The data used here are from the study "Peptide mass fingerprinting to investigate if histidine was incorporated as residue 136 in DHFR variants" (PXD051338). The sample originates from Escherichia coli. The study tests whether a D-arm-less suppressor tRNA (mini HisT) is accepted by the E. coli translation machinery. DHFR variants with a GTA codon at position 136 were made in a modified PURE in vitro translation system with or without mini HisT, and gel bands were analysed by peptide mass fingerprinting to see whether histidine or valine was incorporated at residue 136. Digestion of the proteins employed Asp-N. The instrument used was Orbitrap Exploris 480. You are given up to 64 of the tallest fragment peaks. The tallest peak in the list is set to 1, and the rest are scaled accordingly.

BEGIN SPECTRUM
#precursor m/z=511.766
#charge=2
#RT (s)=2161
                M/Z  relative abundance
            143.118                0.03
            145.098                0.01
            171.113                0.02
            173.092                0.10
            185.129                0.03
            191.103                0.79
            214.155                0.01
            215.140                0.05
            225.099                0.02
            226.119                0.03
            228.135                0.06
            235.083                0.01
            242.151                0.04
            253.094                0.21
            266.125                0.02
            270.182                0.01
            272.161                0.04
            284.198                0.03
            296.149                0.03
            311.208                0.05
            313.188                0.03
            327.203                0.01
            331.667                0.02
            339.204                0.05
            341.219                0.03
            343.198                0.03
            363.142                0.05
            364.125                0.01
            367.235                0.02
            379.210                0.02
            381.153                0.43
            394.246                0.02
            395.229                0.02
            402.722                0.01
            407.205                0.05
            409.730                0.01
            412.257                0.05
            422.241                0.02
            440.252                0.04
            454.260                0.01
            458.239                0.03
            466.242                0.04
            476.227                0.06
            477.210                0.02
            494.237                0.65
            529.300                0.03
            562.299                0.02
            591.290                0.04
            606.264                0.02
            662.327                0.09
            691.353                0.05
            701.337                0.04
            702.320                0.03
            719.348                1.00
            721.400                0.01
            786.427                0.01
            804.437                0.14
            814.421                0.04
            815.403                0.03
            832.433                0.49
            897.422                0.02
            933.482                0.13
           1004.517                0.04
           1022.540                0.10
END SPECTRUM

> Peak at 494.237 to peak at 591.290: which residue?
The gap is 97.053, which matches proline (P), residue mass 97.053.

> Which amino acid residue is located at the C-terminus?
A, that is, alanine.

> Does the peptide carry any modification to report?
No modification to report.

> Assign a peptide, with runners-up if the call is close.
DHQLPAGITA (almost certain)

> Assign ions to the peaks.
{"int(GI-CO)": 143.118, "int(GI)": 171.113, "y2-H2O": 173.092, "y2": 191.103, "int(QL-CO)": 214.155, "int(IT)": 215.140, "a2": 225.099, "int(PAG)": 226.119, "b2-H2O": 235.083, "int(QL)": 242.151, "b2": 253.094, "int(HQ)": 266.125, "int(GIT)": 272.161, "b5^2": 296.149, "b6^2": 331.667, "int(QLP)": 339.204, "y4-H2O": 343.198, "b3-H2O": 363.142, "b3-NH3": 364.125, "int(HQL)": 379.210, "b3": 381.153, "int(PAGIT)": 440.252, "b9-H2O^2": 458.239, "a4": 466.242, "b4-H2O": 476.227, "b4-NH3": 477.210, "b4": 494.237, "y6": 529.300, "b5": 591.290, "b6": 662.327, "a7": 691.353, "b7-H2O": 701.337, "b7-NH3": 702.320, "b7": 719.348, "a8": 804.437, "b8-H2O": 814.421, "b8-NH3": 815.403, "b8": 832.433, "b9": 933.482}

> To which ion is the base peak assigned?
You are looking at b7 at m/z 719.348, which corresponds to the first 7 residues (DHQLPAG), charge 1+.

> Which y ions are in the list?
y2 and y6.